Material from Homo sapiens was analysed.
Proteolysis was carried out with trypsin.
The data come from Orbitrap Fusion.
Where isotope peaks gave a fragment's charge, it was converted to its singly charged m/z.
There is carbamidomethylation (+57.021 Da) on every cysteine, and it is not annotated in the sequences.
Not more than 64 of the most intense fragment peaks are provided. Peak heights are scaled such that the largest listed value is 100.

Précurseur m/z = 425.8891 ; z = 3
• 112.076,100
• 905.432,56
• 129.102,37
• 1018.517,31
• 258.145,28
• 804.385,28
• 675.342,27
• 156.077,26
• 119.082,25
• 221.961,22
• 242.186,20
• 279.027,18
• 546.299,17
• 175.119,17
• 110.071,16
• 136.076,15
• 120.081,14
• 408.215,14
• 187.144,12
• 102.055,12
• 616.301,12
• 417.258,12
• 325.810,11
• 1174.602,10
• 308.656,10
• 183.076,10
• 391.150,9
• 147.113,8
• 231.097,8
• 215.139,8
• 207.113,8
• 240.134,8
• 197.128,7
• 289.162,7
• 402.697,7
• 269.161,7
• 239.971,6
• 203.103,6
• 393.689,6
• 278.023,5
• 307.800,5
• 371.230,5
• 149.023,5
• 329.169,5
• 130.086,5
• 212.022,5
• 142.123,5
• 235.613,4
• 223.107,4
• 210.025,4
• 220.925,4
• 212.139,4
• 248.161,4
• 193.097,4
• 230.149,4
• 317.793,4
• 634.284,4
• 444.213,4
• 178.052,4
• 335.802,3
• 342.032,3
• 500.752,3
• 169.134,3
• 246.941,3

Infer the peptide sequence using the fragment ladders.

The precursor has m/z 425.8891 and charge 3+, which gives a neutral mass of 1274.645 Da.

y ladder as read from the C-terminus, with water plus a proton (19.018) as the base:
y1 175.119: +156.101 = R
y2 289.162: +114.043 = N
y3 417.258: +128.096 = K
y4 546.299: +129.041 = E
y5 675.342: +129.043 = E
y6 804.385: +129.043 = E
y7 905.432: +101.047 = T
y8 1018.517: +113.085 = L/I
y(n) 1174.602: +156.085 = a gap consistent with R, or G + V
Last y ion to whole peptide (MH+): 101.05 = T

b ions read from the N-terminal end; the starting point is a proton (1.007):
b2 258.145: +257.138 = a gap consistent with E + K, or R + T
b3 371.230: +113.085 = L/I

So far the sequence reads T(156.085 Da)LTEEEKNR, with masses in place of the unread parts. Any L could be I.

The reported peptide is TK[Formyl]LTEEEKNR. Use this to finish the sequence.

Gap 156.085 -> K[Formyl] (156.090)
Calculated mass 1274.647 Da; observed 1274.645 Da.

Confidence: 85%
Ion assignments: E immonium 102.055, y1 175.119, a2 230.149, b2-H2O 240.134, b2 258.145, y2 289.162, y5-H2O²⁺ 329.169, b3 371.230, y6-H2O²⁺ 393.689, y6²⁺ 402.697, y3 417.258, y7-H2O²⁺ 444.213, y8-H2O²⁺ 500.752, y4 546.299, y5 675.342, y6 804.385, y7 905.432, y8 1018.517, y9 1174.602